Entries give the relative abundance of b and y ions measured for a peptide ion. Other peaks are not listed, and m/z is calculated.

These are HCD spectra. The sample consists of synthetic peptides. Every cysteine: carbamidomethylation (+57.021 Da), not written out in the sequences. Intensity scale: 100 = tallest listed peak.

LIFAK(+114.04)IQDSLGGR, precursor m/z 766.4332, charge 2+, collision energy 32
Mz 175.119 Int 4 y1
Mz 227.175 Int 43 b2
Mz 232.140 Int 4 y2
Mz 289.162 Int 18 y3
Mz 374.244 Int 21 b3
Mz 402.246 Int 6 y4
Mz 445.281 Int 7 b4
Mz 489.278 Int 33 y5
Mz 544.296 Int 23 y9^2
Mz 579.815 Int 16 y10^2
Mz 604.305 Int 30 y6
Mz 653.349 Int 37 y11^2
Mz 687.419 Int 12 b5
Mz 709.891 Int 8 y12^2
Mz 732.363 Int 78 y7
Mz 800.503 Int 5 b6
Mz 845.448 Int 100 y8
Mz 928.561 Int 1 b7
Mz 1087.585 Int 42 y9
Mz 1158.623 Int 42 y10
Mz 1305.691 Int 47 y11
Mz 1418.775 Int 1 y12

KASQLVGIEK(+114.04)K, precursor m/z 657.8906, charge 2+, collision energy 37
Mz 147.113 Int 35 y1
Mz 200.139 Int 24 b2
Mz 287.171 Int 12 b3
Mz 389.251 Int 100 y2
Mz 415.230 Int 8 b4
Mz 518.293 Int 45 y3
Mz 528.314 Int 16 b5
Mz 627.382 Int 20 b6
Mz 631.377 Int 24 y4
Mz 684.404 Int 14 b7
Mz 688.399 Int 80 y5
Mz 787.467 Int 47 y6
Mz 797.488 Int 22 b8
Mz 900.551 Int 29 y7
Mz 926.531 Int 10 b9
Mz 1115.642 Int 20 y9
Mz 1186.679 Int 16 y10

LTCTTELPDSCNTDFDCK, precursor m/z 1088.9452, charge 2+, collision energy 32
Mz 147.113 Int 2 y1
Mz 215.139 Int 11 b2
Mz 307.143 Int 25 y2
Mz 375.170 Int 4 b3
Mz 422.170 Int 8 y3
Mz 476.217 Int 3 b4
Mz 569.239 Int 20 y4
Mz 577.265 Int 4 b5
Mz 684.266 Int 13 y5
Mz 706.308 Int 5 b6
Mz 785.313 Int 14 y6
Mz 819.392 Int 3 b7
Mz 899.356 Int 10 y7
Mz 1059.387 Int 6 y8
Mz 1146.419 Int 23 y9
Mz 1261.446 Int 8 y10
Mz 1358.499 Int 100 y11
Mz 1471.583 Int 21 y12
Mz 1600.625 Int 5 y13
Mz 1701.673 Int 4 y14

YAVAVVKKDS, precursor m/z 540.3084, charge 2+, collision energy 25
Mz 235.108 Int 86 b2
Mz 334.176 Int 43 b3
Mz 405.213 Int 29 b4
Mz 423.258 Int 100 y8^2
Mz 458.777 Int 29 y9^2
Mz 477.267 Int 14 y4
Mz 487.787 Int 43 b9^2
Mz 504.282 Int 14 b5
Mz 576.335 Int 43 y5
Mz 675.404 Int 43 y6
Mz 746.441 Int 71 y7
Mz 845.509 Int 43 y8

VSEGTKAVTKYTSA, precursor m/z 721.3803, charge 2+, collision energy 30
Mz 177.087 Int 35 y2
Mz 187.108 Int 100 b2
Mz 278.135 Int 40 y3
Mz 316.150 Int 20 b3
Mz 441.198 Int 25 y4
Mz 563.809 Int 20 y11^2
Mz 582.817 Int 50 b11^2
Mz 602.314 Int 15 b6
Mz 628.330 Int 45 y12^2
Mz 633.340 Int 70 b12^2
Mz 670.341 Int 35 y6
Mz 671.846 Int 80 y13^2
Mz 673.352 Int 35 b7
Mz 676.856 Int 30 b13^2
Mz 769.409 Int 30 y7
Mz 772.420 Int 50 b8
Mz 840.446 Int 50 y8
Mz 873.468 Int 35 b9
Mz 968.541 Int 20 y9
Mz 1001.563 Int 35 b10
Mz 1164.626 Int 20 b11

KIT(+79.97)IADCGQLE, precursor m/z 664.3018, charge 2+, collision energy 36
Mz 148.060 Int 80 y1
Mz 242.186 Int 31 b2
Mz 261.145 Int 100 y2
Mz 304.164 Int 2 b5^2
Mz 361.678 Int 6 b6^2
Mz 423.200 Int 12 b3
Mz 534.233 Int 3 b9^2
Mz 536.284 Int 17 b4
Mz 607.321 Int 25 b5
Mz 722.348 Int 54 b6
Mz 882.379 Int 14 b7
Mz 939.401 Int 13 b8
Mz 1067.459 Int 29 b9

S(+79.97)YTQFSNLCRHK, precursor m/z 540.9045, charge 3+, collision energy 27
Mz 147.113 Int 17 y1
Mz 284.172 Int 4 y2
Mz 300.655 Int 5 y4^2
Mz 331.069 Int 12 b2
Mz 357.197 Int 7 y5^2
Mz 414.219 Int 4 y6^2
Mz 432.117 Int 5 b3
Mz 440.273 Int 6 y3
Mz 457.735 Int 20 y7^2
Mz 531.269 Int 69 y8^2
Mz 595.298 Int 52 y9^2
Mz 600.303 Int 25 y4
Mz 645.822 Int 100 y10^2
Mz 713.388 Int 8 y5
Mz 727.354 Int 3 y11^2
Mz 827.430 Int 4 y6
Mz 914.463 Int 3 y7
Mz 1061.531 Int 3 y8

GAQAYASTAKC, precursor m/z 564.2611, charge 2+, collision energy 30
Mz 129.066 Int 35 b2
Mz 179.048 Int 46 y1
Mz 257.124 Int 71 b3
Mz 307.143 Int 33 y2
Mz 328.162 Int 39 b4
Mz 378.181 Int 24 y3
Mz 479.228 Int 20 y4
Mz 491.225 Int 46 b5
Mz 562.262 Int 10 b6
Mz 566.260 Int 63 y5
Mz 637.297 Int 86 y6
Mz 800.361 Int 100 y7
Mz 871.398 Int 70 y8
Mz 999.456 Int 7 y9

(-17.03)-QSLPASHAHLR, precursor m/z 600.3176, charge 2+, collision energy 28
Mz 175.119 Int 10 y1
Mz 288.203 Int 6 y2
Mz 317.183 Int 3 y5^2
Mz 360.699 Int 7 y6^2
Mz 396.217 Int 2 y7^2
Mz 409.208 Int 9 b4
Mz 425.262 Int 12 y3
Mz 444.744 Int 100 y8^2
Mz 480.245 Int 4 b5
Mz 496.299 Int 17 y4
Mz 501.286 Int 5 y9^2
Mz 567.277 Int 1 b6
Mz 633.358 Int 15 y5
Mz 704.336 Int 4 b7
Mz 720.390 Int 16 y6
Mz 775.373 Int 4 b8
Mz 791.427 Int 8 y7
Mz 888.480 Int 14 y8
Mz 912.432 Int 3 b9
Mz 1025.516 Int 2 b10